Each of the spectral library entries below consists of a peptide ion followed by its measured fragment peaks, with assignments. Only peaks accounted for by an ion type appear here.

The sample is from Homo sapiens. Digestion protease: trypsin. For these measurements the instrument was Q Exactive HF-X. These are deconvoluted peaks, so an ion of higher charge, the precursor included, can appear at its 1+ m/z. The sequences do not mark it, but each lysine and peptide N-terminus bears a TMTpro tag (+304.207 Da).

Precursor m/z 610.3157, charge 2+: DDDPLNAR
112.087(11) <imm R-NH3>
158.093(38) <y1-NH3>
175.119(102) <y1>
183.149(27) <internal PL-CO>
186.087(20) <internal NA>
211.144(25) <internal PL>
229.130(16) <y2-NH3>
246.156(28) <y2>
325.187(53) <internal PLN>
343.173(50) <y3-NH3>
360.199(15) <y3>
396.224(31) <internal PLNA>
420.242(26) <b1>
535.269(43) <b2>
553.310(70) <y5-NH3>
570.336(999) <y5>
650.296(243) <b3>
685.363(60) <y6>
747.349(34) <b4>
800.390(41) <y7>
860.433(18) <b5>
1219.625(76) <precursor>
Chance of being right: 99%